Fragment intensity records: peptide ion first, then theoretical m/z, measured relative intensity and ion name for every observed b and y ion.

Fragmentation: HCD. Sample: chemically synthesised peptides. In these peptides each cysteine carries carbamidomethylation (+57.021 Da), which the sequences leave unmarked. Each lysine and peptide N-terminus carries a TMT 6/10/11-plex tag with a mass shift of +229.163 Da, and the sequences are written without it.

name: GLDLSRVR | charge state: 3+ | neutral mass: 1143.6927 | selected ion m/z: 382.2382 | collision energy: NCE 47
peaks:
m/z: 175.119 | I: 1.00 [y1]
m/z: 215.648 | I: 0.02 [y3(2+)]
m/z: 259.164 | I: 0.07 [y4(2+)]
m/z: 274.187 | I: 0.31 [y2]
m/z: 287.192 | I: 0.96 [b1]
m/z: 315.706 | I: 0.26 [y5(2+)]
m/z: 373.219 | I: 0.04 [y6(2+)]
m/z: 400.276 | I: 0.46 [b2]
m/z: 429.761 | I: 0.01 [y7(2+)]
m/z: 430.288 | I: 0.01 [y3]
m/z: 515.303 | I: 0.66 [b3]
m/z: 517.320 | I: 0.06 [y4]
m/z: 628.387 | I: 0.02 [b4]
m/z: 630.405 | I: 0.01 [y5]
//

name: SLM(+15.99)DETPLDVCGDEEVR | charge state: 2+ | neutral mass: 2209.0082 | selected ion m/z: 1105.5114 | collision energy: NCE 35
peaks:
m/z: 175.119 | I: 0.33 [y1]
m/z: 274.187 | I: 0.41 [y2]
m/z: 317.202 | I: 0.48 [b1]
m/z: 403.230 | I: 0.14 [y3]
m/z: 430.286 | I: 0.30 [b2]
m/z: 532.273 | I: 0.65 [y4]
m/z: 577.322 | I: 0.03 [b3]
m/z: 647.299 | I: 0.05 [y5]
m/z: 692.349 | I: 0.12 [b4]
m/z: 704.321 | I: 0.11 [y6]
m/z: 821.391 | I: 0.10 [b5]
m/z: 864.352 | I: 0.11 [y7]
m/z: 922.439 | I: 0.15 [b6]
m/z: 963.420 | I: 1.00 [y8]
m/z: 1078.447 | I: 0.14 [y9]
m/z: 1132.576 | I: 0.02 [b8]
m/z: 1191.531 | I: 0.04 [y10]
m/z: 1247.603 | I: 0.09 [b9]
m/z: 1288.584 | I: 0.64 [y11]
m/z: 1389.631 | I: 0.20 [y12]
m/z: 1518.674 | I: 0.30 [y13]
m/z: 1633.701 | I: 0.13 [y14]
m/z: 1678.750 | I: 0.01 [b13]
//

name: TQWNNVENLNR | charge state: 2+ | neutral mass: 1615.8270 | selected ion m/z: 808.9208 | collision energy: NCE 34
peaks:
m/z: 175.119 | I: 0.93 [y1]
m/z: 289.162 | I: 0.25 [y2]
m/z: 331.218 | I: 0.90 [b1]
m/z: 402.246 | I: 0.17 [y3]
m/z: 459.276 | I: 0.97 [b2]
m/z: 516.289 | I: 1.00 [y4]
m/z: 645.356 | I: 0.59 [b3]
m/z: 744.400 | I: 0.18 [y6]
m/z: 759.399 | I: 0.40 [b4]
m/z: 858.443 | I: 0.24 [y7]
m/z: 873.442 | I: 0.72 [b5]
m/z: 972.510 | I: 0.87 [b6]
m/z: 1101.553 | I: 0.52 [b7]
m/z: 1158.565 | I: 0.52 [y9]
m/z: 1215.596 | I: 0.32 [b8]
m/z: 1286.624 | I: 0.46 [y10]
m/z: 1328.680 | I: 0.12 [b9]
m/z: 1442.723 | I: 0.20 [b10]
//

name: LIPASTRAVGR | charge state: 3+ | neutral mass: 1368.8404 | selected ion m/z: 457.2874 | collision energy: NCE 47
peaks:
m/z: 175.119 | I: 0.28 [y1]
m/z: 232.140 | I: 0.10 [y2]
m/z: 279.677 | I: 0.02 [y5(2+)]
m/z: 330.201 | I: 0.02 [y6(2+)]
m/z: 331.209 | I: 0.10 [y3]
m/z: 343.254 | I: 0.96 [b1]
m/z: 373.717 | I: 0.02 [y7(2+)]
m/z: 402.246 | I: 0.29 [y4]
m/z: 409.236 | I: 0.03 [y8(2+)]
m/z: 456.338 | I: 1.00 [b2]
m/z: 457.762 | I: 0.30 [y9(2+)]
m/z: 484.808 | I: 0.04 [b7(2+)]
m/z: 514.304 | I: 0.06 [y10(2+)]
m/z: 553.391 | I: 0.03 [b3]
m/z: 624.428 | I: 0.07 [b4]
m/z: 711.460 | I: 0.01 [b5]
m/z: 746.427 | I: 0.01 [y7]
m/z: 817.464 | I: 0.01 [y8]
m/z: 914.517 | I: 0.05 [y9]
//

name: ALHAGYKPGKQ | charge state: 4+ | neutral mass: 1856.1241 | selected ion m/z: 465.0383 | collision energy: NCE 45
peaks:
m/z: 147.076 | I: 0.01 [y1]
m/z: 276.179 | I: 0.29 [b3(2+)]
m/z: 301.207 | I: 0.69 [b1]
m/z: 311.697 | I: 0.06 [b4(2+)]
m/z: 329.708 | I: 0.02 [y4(2+)]
m/z: 340.208 | I: 0.10 [b5(2+)]
m/z: 414.291 | I: 1.00 [b2]
m/z: 504.334 | I: 0.03 [y2]
m/z: 508.337 | I: 0.04 [y5(2+)]
m/z: 551.350 | I: 0.11 [b3]
m/z: 561.356 | I: 0.10 [y3]
m/z: 589.869 | I: 0.01 [y6(2+)]
m/z: 600.369 | I: 0.02 [b7(2+)]
m/z: 618.379 | I: 0.05 [y7(2+)]
m/z: 622.387 | I: 0.04 [b4]
m/z: 653.898 | I: 0.05 [y8(2+)]
m/z: 658.409 | I: 0.33 [y4]
m/z: 679.409 | I: 0.03 [b5]
m/z: 842.472 | I: 0.01 [b6]
//

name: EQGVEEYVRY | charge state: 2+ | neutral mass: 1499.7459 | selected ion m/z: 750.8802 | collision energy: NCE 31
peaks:
m/z: 182.081 | I: 0.04 [y1]
m/z: 338.182 | I: 0.08 [y2]
m/z: 359.213 | I: 0.46 [b1]
m/z: 437.251 | I: 0.12 [y3]
m/z: 487.271 | I: 0.26 [b2]
m/z: 544.293 | I: 0.16 [b3]
m/z: 600.314 | I: 0.34 [y4]
m/z: 643.361 | I: 0.38 [b4]
m/z: 660.343 | I: 0.63 [b9(2+)]
m/z: 729.357 | I: 0.37 [y5]
m/z: 772.404 | I: 0.63 [b5]
m/z: 858.399 | I: 0.13 [y6]
m/z: 901.446 | I: 1.00 [b6]
m/z: 957.468 | I: 0.07 [y7]
m/z: 1014.489 | I: 0.28 [y8]
m/z: 1064.510 | I: 0.53 [b7]
m/z: 1142.548 | I: 0.37 [y9]
m/z: 1163.578 | I: 0.23 [b8]
//

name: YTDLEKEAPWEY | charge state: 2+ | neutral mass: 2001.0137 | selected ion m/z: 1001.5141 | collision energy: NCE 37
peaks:
m/z: 182.081 | I: 0.01 [y1]
m/z: 311.124 | I: 0.01 [y2]
m/z: 393.234 | I: 0.25 [b1]
m/z: 494.281 | I: 0.12 [b2]
m/z: 497.203 | I: 0.02 [y3]
m/z: 594.256 | I: 0.09 [y4]
m/z: 604.850 | I: 0.21 [b6(2+)]
m/z: 609.308 | I: 0.91 [b3]
m/z: 665.293 | I: 0.03 [y5]
m/z: 669.371 | I: 1.00 [b7(2+)]
m/z: 704.890 | I: 0.63 [b8(2+)]
m/z: 722.392 | I: 0.25 [b4]
m/z: 753.416 | I: 0.19 [b9(2+)]
m/z: 846.456 | I: 0.16 [b10(2+)]
m/z: 851.435 | I: 0.44 [b5]
m/z: 910.977 | I: 0.20 [b11(2+)]
m/z: 1151.593 | I: 0.15 [y7]
m/z: 1208.693 | I: 0.13 [b6]
m/z: 1280.636 | I: 0.04 [y8]
m/z: 1337.735 | I: 0.27 [b7]
m/z: 1393.720 | I: 0.08 [y9]
m/z: 1408.772 | I: 0.13 [b8]
m/z: 1508.747 | I: 0.05 [y10]
m/z: 1609.795 | I: 0.04 [y11]
//

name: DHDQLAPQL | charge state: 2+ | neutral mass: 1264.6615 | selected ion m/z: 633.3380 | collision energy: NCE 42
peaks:
m/z: 132.102 | I: 0.04 [y1]
m/z: 260.160 | I: 0.13 [y2]
m/z: 345.197 | I: 0.23 [b1]
m/z: 357.213 | I: 0.40 [y3]
m/z: 363.174 | I: 0.93 [b4(2+)]
m/z: 419.716 | I: 0.12 [b5(2+)]
m/z: 482.256 | I: 0.18 [b2]
m/z: 597.283 | I: 1.00 [b3]
m/z: 725.342 | I: 0.74 [b4]
m/z: 838.426 | I: 0.35 [b5]
m/z: 909.463 | I: 0.13 [b6]
//

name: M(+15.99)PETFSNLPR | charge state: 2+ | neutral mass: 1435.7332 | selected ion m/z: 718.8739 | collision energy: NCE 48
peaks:
m/z: 175.119 | I: 0.83 [y1]
m/z: 272.172 | I: 1.00 [y2]
m/z: 377.206 | I: 0.27 [b1]
m/z: 385.256 | I: 0.22 [y3]
m/z: 499.299 | I: 0.14 [y4]
m/z: 586.331 | I: 0.13 [y5]
m/z: 603.301 | I: 0.06 [b3]
m/z: 704.349 | I: 0.05 [b4]
m/z: 733.399 | I: 0.17 [y6]
m/z: 834.447 | I: 0.17 [y7]
m/z: 963.489 | I: 0.03 [y8]
m/z: 1060.542 | I: 0.14 [y9]
//

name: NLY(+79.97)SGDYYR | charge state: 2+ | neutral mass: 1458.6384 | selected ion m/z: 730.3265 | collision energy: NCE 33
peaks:
m/z: 175.119 | I: 0.40 [y1]
m/z: 338.182 | I: 0.12 [y2]
m/z: 344.213 | I: 0.28 [b1]
m/z: 457.297 | I: 0.13 [b2]
m/z: 501.246 | I: 1.00 [y3]
m/z: 616.273 | I: 0.03 [y4]
m/z: 673.294 | I: 0.05 [y5]
m/z: 700.327 | I: 0.12 [b3]
m/z: 760.326 | I: 0.06 [y6]
m/z: 787.359 | I: 0.05 [b4]
m/z: 844.380 | I: 0.04 [b5]
m/z: 959.407 | I: 0.77 [b6]
m/z: 1003.356 | I: 0.07 [y7]
m/z: 1116.440 | I: 0.12 [y8]
m/z: 1122.471 | I: 0.20 [b7]
m/z: 1285.534 | I: 0.11 [b8]
//

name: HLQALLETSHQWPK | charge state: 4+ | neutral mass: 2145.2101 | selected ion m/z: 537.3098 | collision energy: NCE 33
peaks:
m/z: 184.118 | I: 0.01 [b1(2+)]
m/z: 237.168 | I: 0.08 [y2(2+)]
m/z: 240.660 | I: 0.03 [b2(2+)]
m/z: 304.690 | I: 0.81 [b3(2+)]
m/z: 340.208 | I: 0.92 [b4(2+)]
m/z: 367.229 | I: 0.32 [b1]
m/z: 376.276 | I: 0.17 [y1]
m/z: 396.750 | I: 0.18 [b5(2+)]
m/z: 453.292 | I: 0.04 [b6(2+)]
m/z: 453.924 | I: 0.03 [b10(3+)]
m/z: 462.766 | I: 0.09 [y5(2+)]
m/z: 473.328 | I: 1.00 [y2]
m/z: 480.313 | I: 0.27 [b2]
m/z: 496.610 | I: 0.06 [b11(3+)]
m/z: 506.282 | I: 0.04 [y6(2+)]
m/z: 517.813 | I: 0.03 [b7(2+)]
m/z: 556.806 | I: 0.11 [y7(2+)]
m/z: 594.003 | I: 0.01 [y13(3+)]
m/z: 608.372 | I: 0.10 [b3]
m/z: 621.327 | I: 0.22 [y8(2+)]
m/z: 659.408 | I: 0.27 [y3]
m/z: 677.869 | I: 0.34 [y9(2+)]
m/z: 679.409 | I: 0.22 [b4]
m/z: 734.411 | I: 0.13 [y10(2+)]
m/z: 744.412 | I: 0.04 [b11(2+)]
m/z: 769.930 | I: 0.17 [y11(2+)]
m/z: 787.466 | I: 0.09 [y4]
m/z: 792.493 | I: 0.10 [b5]
m/z: 905.577 | I: 0.02 [b6]
m/z: 924.525 | I: 0.01 [y5]
m/z: 1034.620 | I: 0.01 [b7]
//

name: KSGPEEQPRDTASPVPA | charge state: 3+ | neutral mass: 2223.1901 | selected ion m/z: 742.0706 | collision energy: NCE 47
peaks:
m/z: 187.108 | I: 1.00 [y2]
m/z: 294.218 | I: 0.02 [b1(2+)]
m/z: 337.734 | I: 0.03 [b2(2+)]
m/z: 366.244 | I: 0.05 [b3(2+)]
m/z: 479.292 | I: 0.07 [b5(2+)]
m/z: 543.813 | I: 0.10 [b6(2+)]
m/z: 587.428 | I: 0.08 [b1]
m/z: 607.843 | I: 0.12 [b7(2+)]
m/z: 674.460 | I: 0.02 [b2]
m/z: 731.482 | I: 0.02 [b3]
m/z: 791.933 | I: 0.03 [b10(2+)]
m/z: 842.457 | I: 0.02 [b11(2+)]
m/z: 877.976 | I: 0.01 [b12(2+)]
m/z: 921.492 | I: 0.01 [b13(2+)]
m/z: 957.577 | I: 0.02 [b5]
m/z: 1086.620 | I: 0.03 [b6]
m/z: 1214.678 | I: 0.03 [b7]
//

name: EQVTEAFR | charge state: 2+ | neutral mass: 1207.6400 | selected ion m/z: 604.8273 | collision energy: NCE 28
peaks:
m/z: 175.119 | I: 1.00 [y1]
m/z: 322.187 | I: 0.08 [y2]
m/z: 359.213 | I: 0.50 [b1]
m/z: 393.224 | I: 0.80 [y3]
m/z: 487.271 | I: 0.22 [b2]
m/z: 522.267 | I: 0.04 [y4]
m/z: 586.340 | I: 0.27 [b3]
m/z: 623.315 | I: 0.16 [y5]
m/z: 687.387 | I: 0.15 [b4]
m/z: 722.383 | I: 0.14 [y6]
m/z: 816.430 | I: 0.82 [b5]
m/z: 850.442 | I: 0.27 [y7]
m/z: 887.467 | I: 0.63 [b6]
m/z: 1034.536 | I: 0.27 [b7]
//